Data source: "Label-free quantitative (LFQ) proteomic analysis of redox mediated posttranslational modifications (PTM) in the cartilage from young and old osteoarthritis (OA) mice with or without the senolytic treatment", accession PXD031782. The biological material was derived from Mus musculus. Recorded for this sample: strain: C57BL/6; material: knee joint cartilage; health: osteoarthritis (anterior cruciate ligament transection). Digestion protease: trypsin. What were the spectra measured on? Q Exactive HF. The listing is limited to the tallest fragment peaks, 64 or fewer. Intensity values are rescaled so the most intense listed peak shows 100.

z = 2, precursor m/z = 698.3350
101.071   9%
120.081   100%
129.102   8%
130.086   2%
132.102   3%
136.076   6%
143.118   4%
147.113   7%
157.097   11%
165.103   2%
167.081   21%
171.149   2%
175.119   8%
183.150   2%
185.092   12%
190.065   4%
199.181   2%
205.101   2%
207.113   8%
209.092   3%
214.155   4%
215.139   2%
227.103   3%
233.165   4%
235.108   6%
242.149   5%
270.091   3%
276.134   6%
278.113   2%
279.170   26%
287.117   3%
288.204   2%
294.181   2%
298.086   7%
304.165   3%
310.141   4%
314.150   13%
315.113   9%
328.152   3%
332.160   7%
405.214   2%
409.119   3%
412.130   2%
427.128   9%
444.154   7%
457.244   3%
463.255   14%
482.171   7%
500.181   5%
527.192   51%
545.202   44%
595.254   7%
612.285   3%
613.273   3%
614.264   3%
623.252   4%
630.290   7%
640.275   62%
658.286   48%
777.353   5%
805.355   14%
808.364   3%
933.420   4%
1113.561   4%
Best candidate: [Carbamidomethyl]-C[Carbamidomethyl]PETLFQPSFI, moderate, 75%
Peaks accounted for: 101.071: Q immonium, 120.081: F immonium, 132.102: y1, 157.097: internal PS-CO, 167.081: internal PS-H2O, 185.092: internal PS, 190.065: a1, 207.113: internal SF-CO, 209.092: internal PE-H2O, 215.139: internal TL, 227.103: internal PE, 235.108: internal SF, 276.134: internal FQ, 279.170: y2, 287.117: a2, 310.141: internal PET-H2O, 314.150: internal PSF-H2O, 315.113: b2, 328.152: internal PET, 332.160: internal PSF, 444.154: b3, 463.255: y4, 527.192: b4-H2O, 545.202: b4, 630.290: a5, 640.275: b5-H2O, 658.286: b5, 805.355: b6, 933.420: b7